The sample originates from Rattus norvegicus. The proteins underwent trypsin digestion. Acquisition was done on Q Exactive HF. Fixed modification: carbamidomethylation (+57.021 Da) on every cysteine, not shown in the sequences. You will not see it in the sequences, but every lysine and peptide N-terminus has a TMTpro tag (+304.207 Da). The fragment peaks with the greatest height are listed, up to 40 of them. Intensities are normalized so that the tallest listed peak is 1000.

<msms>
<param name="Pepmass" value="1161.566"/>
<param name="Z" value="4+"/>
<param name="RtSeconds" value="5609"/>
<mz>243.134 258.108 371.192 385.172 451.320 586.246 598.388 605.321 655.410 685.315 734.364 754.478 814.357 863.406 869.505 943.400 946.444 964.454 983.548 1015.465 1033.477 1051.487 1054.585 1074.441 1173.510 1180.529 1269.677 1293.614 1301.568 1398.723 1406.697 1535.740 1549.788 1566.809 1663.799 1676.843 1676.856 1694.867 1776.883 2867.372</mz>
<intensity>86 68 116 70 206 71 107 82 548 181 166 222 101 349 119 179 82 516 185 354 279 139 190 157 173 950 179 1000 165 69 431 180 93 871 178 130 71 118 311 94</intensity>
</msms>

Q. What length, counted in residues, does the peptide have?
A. It has 37 residues.

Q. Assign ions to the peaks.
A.
243.134: int. EI
258.108: int. QE
371.192: int. IEQ
385.172: int. PASE
451.320: y1
586.246: int. PASESN
598.388: y2
605.321: b3
655.410: y3
734.364: b4
754.478: y4
863.406: b5
869.505: y5
946.444: b6-H2O
964.454: b6
983.548: y6
1033.477: b7-H2O
1051.487: b7
1054.585: y7
1180.529: b8
1269.677: y9
1293.614: b9
1398.723: y10
1406.697: b10
1535.740: b11
1549.788: y12-NH3
1566.809: y12
1663.799: b12
1676.856: y13-H2O
1694.867: y13
1776.883: b13
2867.372: y24

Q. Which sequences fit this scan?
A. {"DGQEETSEIIEQIPASESNVEEMVQPAESQANDVGFK": "99%"}

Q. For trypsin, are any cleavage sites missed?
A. Count: 0.

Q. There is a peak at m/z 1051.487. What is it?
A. The ion b7 gives the peak at m/z 1051.487; it corresponds to the first 7 residues (DGQEETS), charge 1+.

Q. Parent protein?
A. A-kinase anchor protein 12 (Akap12, Q5QD51), residues 119 to 155.

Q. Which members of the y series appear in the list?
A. y1, y2, y3, y4, y5, y6, y7, y9, y10, y12, y13 and y24.